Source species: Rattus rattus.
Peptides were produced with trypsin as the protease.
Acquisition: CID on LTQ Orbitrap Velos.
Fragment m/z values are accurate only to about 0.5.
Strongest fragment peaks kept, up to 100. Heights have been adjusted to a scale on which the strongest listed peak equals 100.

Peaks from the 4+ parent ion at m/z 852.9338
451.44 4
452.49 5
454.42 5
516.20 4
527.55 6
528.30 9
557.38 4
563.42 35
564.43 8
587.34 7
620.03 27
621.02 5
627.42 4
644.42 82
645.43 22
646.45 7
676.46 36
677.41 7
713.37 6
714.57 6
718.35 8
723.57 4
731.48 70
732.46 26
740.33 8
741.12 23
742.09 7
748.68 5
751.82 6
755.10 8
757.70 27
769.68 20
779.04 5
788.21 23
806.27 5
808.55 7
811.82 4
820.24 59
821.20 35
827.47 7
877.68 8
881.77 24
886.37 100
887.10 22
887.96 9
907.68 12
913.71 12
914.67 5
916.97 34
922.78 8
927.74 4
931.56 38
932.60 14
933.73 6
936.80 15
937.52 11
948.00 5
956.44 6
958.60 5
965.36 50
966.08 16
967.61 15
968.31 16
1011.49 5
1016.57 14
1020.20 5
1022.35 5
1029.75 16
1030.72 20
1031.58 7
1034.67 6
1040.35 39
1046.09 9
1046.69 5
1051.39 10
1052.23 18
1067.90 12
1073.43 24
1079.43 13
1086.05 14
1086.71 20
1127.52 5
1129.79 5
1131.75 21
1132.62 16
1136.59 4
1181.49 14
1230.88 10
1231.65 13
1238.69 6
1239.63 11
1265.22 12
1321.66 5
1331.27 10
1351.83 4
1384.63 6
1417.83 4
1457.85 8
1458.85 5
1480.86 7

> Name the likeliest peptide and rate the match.
[iTRAQ8plex]-M[Oxidation]GVEAVM[Oxidation]ALLEGTPDTPAC[Carbamidomethyl]VVSLSGNQAVR
Certainty: 99%
Competing matches: none in contention

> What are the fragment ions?
452.49,b1
563.42,b8 2+
587.34,y5
627.42,y6-NH3
644.42,y6
645.43,y6 13C
676.46,b10 2+
713.37,y7-H2O
731.48,y7
732.46,y7 13C
808.55,b5
820.24,b13 2+
827.47,y8-NH3
886.37,y17 2+
907.68,b6
916.97,b15-H2O 2+
931.56,y9
932.60,y9 13C
936.80,y18 2+
965.36,y19 2+
967.61,b16-H2O 2+
1029.75,y20 2+
1030.72,y10
1031.58,y10 13C
1086.05,y21 2+
1129.79,y11
1131.75,b19-H2O 2+
1230.88,b21-H2O 2+
1238.69,b9
1239.63,b21 2+
1351.83,b10
1457.85,y14
1458.85,y14 13C
1480.86,b11